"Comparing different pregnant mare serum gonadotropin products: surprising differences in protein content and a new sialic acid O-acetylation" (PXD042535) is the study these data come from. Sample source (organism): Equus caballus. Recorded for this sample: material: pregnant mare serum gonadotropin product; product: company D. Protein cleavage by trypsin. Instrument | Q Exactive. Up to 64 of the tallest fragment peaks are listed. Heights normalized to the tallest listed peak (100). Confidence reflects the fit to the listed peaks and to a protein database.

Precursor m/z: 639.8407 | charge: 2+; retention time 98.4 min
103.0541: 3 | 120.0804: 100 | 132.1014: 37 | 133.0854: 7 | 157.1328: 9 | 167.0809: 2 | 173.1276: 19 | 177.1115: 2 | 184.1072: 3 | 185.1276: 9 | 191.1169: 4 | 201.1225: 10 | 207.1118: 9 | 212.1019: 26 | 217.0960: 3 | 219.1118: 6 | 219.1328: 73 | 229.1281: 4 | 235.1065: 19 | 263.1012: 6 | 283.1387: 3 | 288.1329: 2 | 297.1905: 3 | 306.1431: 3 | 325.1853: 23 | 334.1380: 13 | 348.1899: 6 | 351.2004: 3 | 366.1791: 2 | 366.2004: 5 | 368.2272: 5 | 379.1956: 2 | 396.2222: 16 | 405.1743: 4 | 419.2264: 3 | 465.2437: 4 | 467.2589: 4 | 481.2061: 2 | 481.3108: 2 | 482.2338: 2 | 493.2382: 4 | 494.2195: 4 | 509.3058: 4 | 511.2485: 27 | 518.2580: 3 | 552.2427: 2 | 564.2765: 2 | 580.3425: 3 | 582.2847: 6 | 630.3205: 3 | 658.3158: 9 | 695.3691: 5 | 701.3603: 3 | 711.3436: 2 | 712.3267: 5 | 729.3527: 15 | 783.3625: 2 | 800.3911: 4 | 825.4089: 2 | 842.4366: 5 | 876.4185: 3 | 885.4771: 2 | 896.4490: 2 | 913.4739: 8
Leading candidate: IAPNLADFAFSL
Reliability: 99%
Modified residues: none
Calculated mass: 1277.6656 Da
Precursor mass error: +1.0 ppm
Share of listed intensity explained: 81%
Precursor neutral mass: 1277.667 Da
Ion assignments:
120.08 Imm-F
132.10 y1+
157.13 a2+
184.11 internal PN-CO
185.13 b2+
191.12 internal FA-CO
201.12 y2-H2O+
207.11 internal FS-CO
212.10 internal PN
217.10 internal FS-H2O
219.11 internal FA
219.13 y2+
235.11 internal FS
263.10 internal DF
283.14 internal APN
288.13 internal AFS-H2O
306.14 internal AFS
325.19 internal PNL
334.14 internal ADF
348.19 y3-H2O+
366.18 internal FAF
366.20 y3+
368.23 a4+
379.20 b4-NH3+
396.22 b4+
405.17 internal ADFA
419.23 y4-H2O+
481.21 internal DFAF
481.31 a5+
509.31 b5+
511.25 internal PNLAD
580.34 b6+
658.32 internal PNLADF
695.37 b7+
825.41 b8-NH3+
842.44 b8+
885.48 a9+
896.45 b9-NH3+
913.47 b9+